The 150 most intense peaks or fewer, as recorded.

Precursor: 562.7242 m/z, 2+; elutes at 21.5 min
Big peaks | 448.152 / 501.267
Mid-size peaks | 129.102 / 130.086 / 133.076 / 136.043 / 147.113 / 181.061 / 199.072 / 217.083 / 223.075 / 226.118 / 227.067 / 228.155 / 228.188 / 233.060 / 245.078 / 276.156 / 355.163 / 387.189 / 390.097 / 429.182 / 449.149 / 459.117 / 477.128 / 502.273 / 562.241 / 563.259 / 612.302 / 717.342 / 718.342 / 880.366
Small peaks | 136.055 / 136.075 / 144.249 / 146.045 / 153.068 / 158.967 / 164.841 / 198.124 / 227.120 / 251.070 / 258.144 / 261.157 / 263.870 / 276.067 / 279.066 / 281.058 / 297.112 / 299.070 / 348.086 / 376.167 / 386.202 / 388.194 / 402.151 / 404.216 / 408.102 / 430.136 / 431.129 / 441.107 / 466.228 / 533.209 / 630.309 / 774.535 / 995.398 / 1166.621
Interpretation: EDM(diox)SEPQEK
Confidence: strong
PTMs: dioxidation on M3
Formula: C43H69N11O22S
Calculated monoisotopic mass: 1123.4339 Da
Intensity explained: 54%
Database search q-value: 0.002
Organism: Homo sapiens
Neutral mass: 1123.434 Da
Peak identities:
  501.267 y4
  717.342 y6
  390.097 b3-H2O
  226.118 int PQ
  276.156 y2
  233.060 int M(diox)S-H2O
  355.163 int EPQ
  147.113 y1
  612.302 y5-H2O
  227.067 b2-H2O
  387.189 y3-NH3
  502.273 y4 M+1
  217.083 a2
  880.366 y7
  245.078 b2
  223.075 int M(diox)S-CO
  718.342 y6 M+1
  477.128 b4-H2O
  129.102 y1-H2O
  130.086 y1-NH3
  258.144 y2-H2O
  630.309 y5
  279.066 int DM(diox)
  251.070 int M(diox)S
  408.102 b3
  995.398 y8
  404.216 y3
  198.124 int PQ-CO
  386.202 y3-H2O
  388.194 y3-NH3 M+1
  227.120 int PQ M+1

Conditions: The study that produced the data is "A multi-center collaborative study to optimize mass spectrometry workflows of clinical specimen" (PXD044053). Species of origin: Homo sapiens. Proteins were subjected to digestion with trypsin. Precursors were fragmented using HCD.